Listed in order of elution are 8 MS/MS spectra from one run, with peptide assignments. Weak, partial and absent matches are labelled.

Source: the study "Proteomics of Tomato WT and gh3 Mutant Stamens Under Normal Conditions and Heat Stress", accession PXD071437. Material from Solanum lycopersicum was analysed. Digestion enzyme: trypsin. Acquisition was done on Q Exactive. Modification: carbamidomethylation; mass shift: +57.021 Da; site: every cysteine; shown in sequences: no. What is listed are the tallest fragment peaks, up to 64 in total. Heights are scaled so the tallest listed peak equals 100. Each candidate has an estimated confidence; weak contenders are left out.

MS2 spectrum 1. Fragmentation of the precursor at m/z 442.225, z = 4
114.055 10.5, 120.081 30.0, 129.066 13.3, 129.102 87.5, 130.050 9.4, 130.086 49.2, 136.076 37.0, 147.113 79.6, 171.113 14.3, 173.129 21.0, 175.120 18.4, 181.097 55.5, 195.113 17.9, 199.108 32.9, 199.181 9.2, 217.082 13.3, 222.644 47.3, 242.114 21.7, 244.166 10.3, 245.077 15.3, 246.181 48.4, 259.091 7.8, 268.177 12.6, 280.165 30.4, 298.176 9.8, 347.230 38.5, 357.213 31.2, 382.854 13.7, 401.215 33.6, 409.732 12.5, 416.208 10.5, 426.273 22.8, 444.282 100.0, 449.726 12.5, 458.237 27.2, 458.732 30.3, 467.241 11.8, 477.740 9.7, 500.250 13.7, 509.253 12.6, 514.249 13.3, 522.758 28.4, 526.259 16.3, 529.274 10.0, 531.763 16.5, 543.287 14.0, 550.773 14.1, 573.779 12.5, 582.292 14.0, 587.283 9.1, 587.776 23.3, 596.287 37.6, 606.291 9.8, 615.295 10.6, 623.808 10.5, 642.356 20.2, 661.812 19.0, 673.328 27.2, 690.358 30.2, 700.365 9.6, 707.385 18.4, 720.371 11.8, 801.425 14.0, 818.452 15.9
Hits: no reliable match
Measured neutral mass: 1764.871 Da

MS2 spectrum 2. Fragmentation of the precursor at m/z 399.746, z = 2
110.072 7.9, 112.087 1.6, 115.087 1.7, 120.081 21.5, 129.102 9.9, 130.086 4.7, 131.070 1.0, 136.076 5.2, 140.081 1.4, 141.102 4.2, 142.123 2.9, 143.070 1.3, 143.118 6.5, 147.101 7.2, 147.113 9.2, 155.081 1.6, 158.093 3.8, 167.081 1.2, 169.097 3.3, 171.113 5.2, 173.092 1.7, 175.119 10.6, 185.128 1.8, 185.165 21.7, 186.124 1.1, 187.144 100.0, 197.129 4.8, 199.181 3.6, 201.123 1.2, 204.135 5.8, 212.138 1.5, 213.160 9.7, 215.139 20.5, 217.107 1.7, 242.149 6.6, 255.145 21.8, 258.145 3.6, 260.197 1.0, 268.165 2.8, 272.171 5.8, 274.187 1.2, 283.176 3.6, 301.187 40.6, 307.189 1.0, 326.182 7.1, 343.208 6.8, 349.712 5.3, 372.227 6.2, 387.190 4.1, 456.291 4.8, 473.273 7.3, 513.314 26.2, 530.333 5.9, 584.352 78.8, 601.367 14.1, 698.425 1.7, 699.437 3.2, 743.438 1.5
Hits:
1. TLAGIAPR [0.98]
Modified residues: none; Protein: Dolichyl-diphosphooligosaccharide--protein glycosyltransferase subunit 2 (LOC101265028, A0A3Q7GHL8); Protein positions: 108-115; Measured neutral mass: 797.477 Da; Stretches of unproven order: T1-L2
Labelled peaks:
* 112.087 = R-NH3 immonium
* 141.102 = internal AP-CO
* 143.118 = internal GI-CO
* 158.093 = y1-NH3
* 169.097 = internal AP
* 171.113 = internal GI
* 175.119 = y1
* 185.128 = internal LA
* 187.144 = a2
* 197.129 = b2-H2O
* 215.139 = b2
* 242.149 = internal LAG
* 255.145 = y2-NH3
* 268.165 = b3-H2O
* 272.171 = y2
* 326.182 = y3-NH3
* 343.208 = y3
* 456.291 = y4
* 513.314 = y5
* 584.352 = y6
Likely also present: VLITAPGK/2 at m/z 399.76, with y1 147.113, y2 204.135, b2 213.160, y3 301.187, y4 372.227, y5 473.273, y7 699.437

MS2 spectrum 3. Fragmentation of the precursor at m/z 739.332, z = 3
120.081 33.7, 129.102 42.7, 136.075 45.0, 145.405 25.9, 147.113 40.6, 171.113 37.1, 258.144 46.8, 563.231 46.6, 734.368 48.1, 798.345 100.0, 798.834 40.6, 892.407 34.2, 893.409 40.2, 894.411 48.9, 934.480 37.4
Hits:
1. LGSSYLGGDDDSDLSSKQDEK [0.90]
Modified residues: none; Protein: Methyltransferase (LOC104649397, A0A3Q7I7C2); Protein positions: 52-72; Measured neutral mass: 2214.974 Da; Stretches of unproven order: L1-G2, S4-L6, G7-D13, L14-S15, S16-E20
Labelled peaks:
* 129.102 = y1-H2O
* 136.075 = Y immonium
* 147.113 = y1
* 171.113 = b2
* 258.144 = b3
* 734.368 = y6
* 798.345 = y15++
* 934.480 = y8

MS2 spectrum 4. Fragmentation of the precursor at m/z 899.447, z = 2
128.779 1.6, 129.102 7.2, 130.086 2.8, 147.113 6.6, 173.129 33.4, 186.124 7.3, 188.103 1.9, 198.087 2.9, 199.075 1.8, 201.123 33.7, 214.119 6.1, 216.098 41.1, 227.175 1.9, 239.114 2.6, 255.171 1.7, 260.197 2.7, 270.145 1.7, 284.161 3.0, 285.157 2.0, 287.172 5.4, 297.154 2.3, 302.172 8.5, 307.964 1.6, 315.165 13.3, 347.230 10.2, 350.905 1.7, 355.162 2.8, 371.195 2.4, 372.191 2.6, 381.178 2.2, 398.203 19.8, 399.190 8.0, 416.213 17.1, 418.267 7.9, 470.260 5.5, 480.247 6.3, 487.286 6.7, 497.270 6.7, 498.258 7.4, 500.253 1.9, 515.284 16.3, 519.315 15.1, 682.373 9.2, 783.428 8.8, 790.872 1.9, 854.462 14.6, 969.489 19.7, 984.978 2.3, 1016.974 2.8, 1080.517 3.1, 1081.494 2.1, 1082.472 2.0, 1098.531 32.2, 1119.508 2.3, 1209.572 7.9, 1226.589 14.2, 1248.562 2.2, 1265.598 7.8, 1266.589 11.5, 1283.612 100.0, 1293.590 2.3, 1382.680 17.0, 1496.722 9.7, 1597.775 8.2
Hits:
1. LSSQADPSTDPDIPNIK [0.60]
2. another sequence or form [0.40]
Measured neutral mass: 1796.879 Da
Labelled peaks:
* 129.102 = y1-H2O
* 130.086 = y1-NH3
* 147.113 = y1
* 173.129 = a2
* 201.123 = b2
* 260.197 = y2
* 270.145 = b3-H2O
* 398.203 = b4-H2O
* 399.190 = b4-NH3
* 416.213 = b4
* 498.258 = y9-NH3++
* 682.373 = y6-NH3
* 790.872 = y15-NH3++
* 1082.472 = b11-NH3
* 1382.680 = y13
* 1597.775 = y15

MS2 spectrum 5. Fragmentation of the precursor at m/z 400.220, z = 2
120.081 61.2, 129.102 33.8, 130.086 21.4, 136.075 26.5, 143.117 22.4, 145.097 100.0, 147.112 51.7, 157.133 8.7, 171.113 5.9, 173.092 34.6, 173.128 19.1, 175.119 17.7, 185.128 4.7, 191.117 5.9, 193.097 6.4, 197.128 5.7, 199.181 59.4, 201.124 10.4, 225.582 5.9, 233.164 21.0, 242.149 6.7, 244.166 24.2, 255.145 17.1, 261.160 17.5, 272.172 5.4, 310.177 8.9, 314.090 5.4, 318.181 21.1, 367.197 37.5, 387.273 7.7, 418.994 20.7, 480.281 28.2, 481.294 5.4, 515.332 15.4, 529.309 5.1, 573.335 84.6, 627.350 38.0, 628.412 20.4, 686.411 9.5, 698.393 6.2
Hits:
1. TATEHLK [0.40]
2. another sequence or form [0.60]
Measured neutral mass: 798.425 Da
Labelled peaks:
* 129.102 = y1-H2O
* 130.086 = y1-NH3
* 145.097 = a2
* 147.112 = y1
* 173.092 = b2
* 627.350 = y5
* 698.393 = y6

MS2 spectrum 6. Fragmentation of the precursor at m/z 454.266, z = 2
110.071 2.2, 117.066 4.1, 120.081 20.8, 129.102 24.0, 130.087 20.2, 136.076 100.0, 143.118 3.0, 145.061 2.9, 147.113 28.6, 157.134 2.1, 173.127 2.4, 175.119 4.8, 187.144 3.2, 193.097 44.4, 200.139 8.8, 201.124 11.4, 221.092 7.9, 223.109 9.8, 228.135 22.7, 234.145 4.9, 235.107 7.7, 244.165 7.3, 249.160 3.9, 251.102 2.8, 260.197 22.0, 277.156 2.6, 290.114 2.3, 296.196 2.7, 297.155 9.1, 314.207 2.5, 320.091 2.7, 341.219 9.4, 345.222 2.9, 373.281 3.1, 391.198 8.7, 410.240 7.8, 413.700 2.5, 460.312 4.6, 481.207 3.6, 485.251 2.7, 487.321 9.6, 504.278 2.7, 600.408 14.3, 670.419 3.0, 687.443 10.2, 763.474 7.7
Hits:
1. GSYLNIIK [0.95]
Modified residues: none; Protein: Uncharacterized protein (LOC101243850, A0A3Q7IT22); Protein positions: 180-187; Measured neutral mass: 906.517 Da; Stretches of unproven order: G1-S2
Labelled peaks:
* 117.066 = a2
* 129.102 = y1-H2O
* 130.087 = y1-NH3
* 136.076 = Y immonium
* 145.061 = b2
* 147.113 = y1
* 200.139 = internal LN-CO
* 223.109 = internal SY-CO
* 228.135 = internal LN
* 244.165 = y4++
* 249.160 = internal YL-CO
* 251.102 = internal SY
* 260.197 = y2
* 277.156 = internal YL
* 290.114 = b3-H2O
* 341.219 = internal LNI
* 373.281 = y3
* 391.198 = internal YLN
* 487.321 = y4
* 504.278 = internal YLNI
* 600.408 = y5
* 763.474 = y6

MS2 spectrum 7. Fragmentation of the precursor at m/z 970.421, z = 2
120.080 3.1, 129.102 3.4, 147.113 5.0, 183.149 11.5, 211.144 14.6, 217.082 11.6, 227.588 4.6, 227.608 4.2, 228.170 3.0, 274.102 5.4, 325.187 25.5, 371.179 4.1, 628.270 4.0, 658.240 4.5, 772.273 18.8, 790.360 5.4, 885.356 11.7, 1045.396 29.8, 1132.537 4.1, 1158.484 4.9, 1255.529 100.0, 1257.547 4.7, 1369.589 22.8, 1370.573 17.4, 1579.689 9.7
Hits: no confident match
Measured neutral mass: 1938.827 Da

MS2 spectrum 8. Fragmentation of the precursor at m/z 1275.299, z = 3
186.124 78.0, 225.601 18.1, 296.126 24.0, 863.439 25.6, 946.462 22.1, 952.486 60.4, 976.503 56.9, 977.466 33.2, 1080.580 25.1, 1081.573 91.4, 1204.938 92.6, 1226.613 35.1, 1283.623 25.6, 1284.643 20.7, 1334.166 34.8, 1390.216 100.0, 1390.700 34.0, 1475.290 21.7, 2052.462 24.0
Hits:
1. NVPEGTYDAVIVDSSDPIGPAQELFEKPFFESVAR [0.60]
2. another sequence or form [0.40]
Measured neutral mass: 3822.875 Da
Labelled peaks:
* 186.124 = a2
* 952.486 = y8
* 976.503 = y17++
* 1080.580 = y9
* 1081.573 = y19++
* 1283.623 = y23++